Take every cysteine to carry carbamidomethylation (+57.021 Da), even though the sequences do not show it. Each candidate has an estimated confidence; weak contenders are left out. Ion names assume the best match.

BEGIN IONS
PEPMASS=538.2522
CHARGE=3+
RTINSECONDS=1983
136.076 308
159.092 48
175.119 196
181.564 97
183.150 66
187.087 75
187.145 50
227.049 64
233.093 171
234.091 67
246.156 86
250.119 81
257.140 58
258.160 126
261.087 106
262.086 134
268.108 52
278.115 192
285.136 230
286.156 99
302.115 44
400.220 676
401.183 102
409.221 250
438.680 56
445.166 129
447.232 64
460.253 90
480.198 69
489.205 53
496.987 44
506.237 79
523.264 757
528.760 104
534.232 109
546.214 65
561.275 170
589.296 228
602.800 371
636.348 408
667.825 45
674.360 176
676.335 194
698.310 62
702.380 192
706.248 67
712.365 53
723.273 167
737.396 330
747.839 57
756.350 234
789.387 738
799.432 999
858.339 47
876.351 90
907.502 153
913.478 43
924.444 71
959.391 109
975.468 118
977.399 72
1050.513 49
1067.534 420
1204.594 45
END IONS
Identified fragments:
* 175.119 = y1
* 246.156 = y2
* 409.221 = y3
* 523.264 = y4
* 636.348 = y5
* 737.396 = y6
* 907.502 = y7
* 1067.534 = y8
* 1204.594 = y9
* 602.800 = y9^2+
* 676.335 = y10^2+
* 756.350 = y11^2+
* 262.086 = b2
* 546.214 = b4
* 706.248 = b5
* 876.351 = b6
* 438.680 = b6^2+
* 977.399 = b7
* 489.205 = b7^2+
* 506.237 = y4-17
* 1050.513 = y8-17
* 667.825 = y10-17^2+
* 747.839 = y11-17^2+
* 858.339 = b6-18
* 959.391 = b7-18
* 480.198 = b7-18^2+
* 234.091 = a2
* 250.119 = internal NY-28
* 257.140 = internal FH-28
* 278.115 = internal NY
* 285.136 = internal FH
* 445.166 = internal CFH
* 136.076 = immonium Y
Proposed peptide: TCFHCK[Acetyl]TLNYAR
Chance of being right: 0.99
Molecular formula: C69H105N21O20S2; Theoretical neutral mass: 1611.7286 Da; Precursor error: +3.8 ppm; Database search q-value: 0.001; Taxon: Saccharomyces cerevisiae; Observed mass: 1611.735 Da; Residues whose order the peaks leave open: none

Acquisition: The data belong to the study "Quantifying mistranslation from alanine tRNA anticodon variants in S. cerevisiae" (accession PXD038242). Derived from Saccharomyces cerevisiae. The sample: material: cells; medium: medium lacking leucine and uracil. The digestion used trypsin. MS2 spectra: HCD, acquired on Orbitrap Eclipse.